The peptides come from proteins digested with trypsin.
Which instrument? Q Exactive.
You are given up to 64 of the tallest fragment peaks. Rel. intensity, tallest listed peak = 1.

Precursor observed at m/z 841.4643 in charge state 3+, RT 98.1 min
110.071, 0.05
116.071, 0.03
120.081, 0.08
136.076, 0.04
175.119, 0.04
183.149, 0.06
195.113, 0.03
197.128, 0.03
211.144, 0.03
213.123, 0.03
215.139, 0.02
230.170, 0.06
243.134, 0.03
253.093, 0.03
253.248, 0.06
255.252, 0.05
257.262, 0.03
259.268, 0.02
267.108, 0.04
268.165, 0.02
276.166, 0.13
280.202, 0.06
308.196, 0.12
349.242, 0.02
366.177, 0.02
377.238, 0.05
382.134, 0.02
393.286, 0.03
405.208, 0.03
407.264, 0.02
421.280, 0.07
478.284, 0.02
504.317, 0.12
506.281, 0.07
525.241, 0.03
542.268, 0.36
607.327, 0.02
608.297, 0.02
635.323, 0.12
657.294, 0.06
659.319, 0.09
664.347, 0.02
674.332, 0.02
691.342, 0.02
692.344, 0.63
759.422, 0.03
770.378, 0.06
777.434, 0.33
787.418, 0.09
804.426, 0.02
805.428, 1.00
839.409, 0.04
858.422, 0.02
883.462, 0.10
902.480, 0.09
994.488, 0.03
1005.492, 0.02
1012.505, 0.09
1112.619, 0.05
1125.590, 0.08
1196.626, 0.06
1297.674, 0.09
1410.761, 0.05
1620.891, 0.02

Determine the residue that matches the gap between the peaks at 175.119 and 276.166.
Subtraction gives 101.047, which matches the residue mass of threonine (T) (101.048).

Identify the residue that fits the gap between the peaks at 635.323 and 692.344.
Observed difference: 57.021. Matching residue: glycine (G). Residue mass: 57.021.

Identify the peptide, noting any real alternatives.
(+229.16)-FEEGLPPILTALELLDHETR (prob. 0.99)

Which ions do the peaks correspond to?
immonium H (110.071), immonium F (120.081), y1 (175.119), internal LP-28 (183.149), internal PP (195.113), internal LT-18 (197.128), internal LP (211.144), internal LT (215.139), whole tag (230.170), internal LE (243.134), internal DH (253.093), internal HE (267.108), internal GLP (268.165), y2 (276.166), internal LPP (308.196), a1 (349.242), internal LDH (366.177), b1 (377.238), internal DHE (382.134), y3 (405.208), internal LPPI (421.280), a2 (478.284), b2 (506.281), y4-17 (525.241), y4 (542.268), a3 (607.327), b3 (635.323), y5 (657.294), a4 (664.347), b4-18 (674.332), b4 (692.344), y6 (770.378), a5 (777.434), b5-18 (787.418), b5 (805.428), y7 (883.462), b6 (902.480), y8-18 (994.488), y8 (1012.505), b8 (1112.619), y9 (1125.590), y10 (1196.626), y11 (1297.674), y12 (1410.761), y14 (1620.891)

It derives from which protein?
ATP synthase subunit beta (KIW84_065960, A0A9D4WEE2, Pisum sativum), residues 114 to 133.